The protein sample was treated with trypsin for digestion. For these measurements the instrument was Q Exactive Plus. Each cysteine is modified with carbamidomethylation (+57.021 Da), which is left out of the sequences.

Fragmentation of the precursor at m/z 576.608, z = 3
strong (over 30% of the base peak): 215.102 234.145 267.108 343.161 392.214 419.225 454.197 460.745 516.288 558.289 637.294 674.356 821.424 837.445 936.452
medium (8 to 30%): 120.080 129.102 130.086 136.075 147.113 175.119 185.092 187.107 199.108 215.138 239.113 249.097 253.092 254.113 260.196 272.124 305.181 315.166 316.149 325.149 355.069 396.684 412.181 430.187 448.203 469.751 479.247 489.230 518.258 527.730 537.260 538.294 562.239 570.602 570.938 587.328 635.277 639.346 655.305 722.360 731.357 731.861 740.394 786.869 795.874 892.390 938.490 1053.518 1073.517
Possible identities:
- HETSSIHDFSAGVANR - 99%
Elemental formula: C72H110N24O26; Calculated mass: 1726.8023 Da; Matched intensity: 40%; Bond coverage: 10 of 15; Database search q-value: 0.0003; Order not fixed by the main ion series: T3-I6, V13-N15
Ion assignments: 120.080 [imm F] | 175.119 [y1] | 239.113 [a2] | 249.097 [b2-H2O] | 267.108 [b2] | 315.166 [internal-SAGV] | 396.684 [b7++] | 454.197 [b8++] | 516.288 [y5] | 527.730 [b9++] | 537.260 [y10++] | 562.239 [b10-H2O++] | 570.602 [precursor-H2O+++] | 570.938 [precursor-H2O+++ iso1] | 587.328 [y6] | 635.277 [b12++] | 637.294 [b6-H2O] | 655.305 [b6] | 674.356 [y7] | 731.357 [y14++] | 731.861 [y14++ iso1] | 786.869 [y15-H2O++] | 795.874 [y15++] | 821.424 [y8] | 936.452 [y9] | 1073.517 [y10]